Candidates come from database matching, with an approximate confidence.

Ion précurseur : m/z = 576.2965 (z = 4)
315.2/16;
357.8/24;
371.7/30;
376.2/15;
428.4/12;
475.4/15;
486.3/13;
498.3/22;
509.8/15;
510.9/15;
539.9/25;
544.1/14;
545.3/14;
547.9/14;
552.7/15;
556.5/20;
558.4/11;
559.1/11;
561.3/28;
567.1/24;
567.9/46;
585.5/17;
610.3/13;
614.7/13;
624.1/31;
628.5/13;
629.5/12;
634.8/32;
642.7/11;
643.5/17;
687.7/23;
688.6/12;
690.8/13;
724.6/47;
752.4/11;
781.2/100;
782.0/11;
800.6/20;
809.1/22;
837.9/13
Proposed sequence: [TMT6plex]-MHMILYDLQQNLSSSHR
How sure: 0.99
Bond coverage: 9 of 16; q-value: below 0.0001; Taxon: Homo sapiens; Observed mass: 2301.157 Da; Order not fixed by the main ion series: M1-H2, Q9-N11, L12-S13, S14-R17
Matched peaks: 315.2 b3^2 | 371.7 b4^2 | 428.4 b5^2 | 486.3 y4 | 498.3 b2 | 509.8 b6^2 | 585.5 y10^2 | 624.1 b8^2 | 642.7 y11^2 | 724.6 y12^2 | 781.2 y13^2 | 809.1 b11^2

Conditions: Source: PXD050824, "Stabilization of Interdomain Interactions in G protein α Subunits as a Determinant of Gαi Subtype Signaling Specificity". In terms of species, the sample is from Homo sapiens. The peptides come from proteins digested with trypsin. Spectra from Orbitrap Fusion, fragmentation method CID. Fragment masses are of low resolution, good to about 0.5 m/z.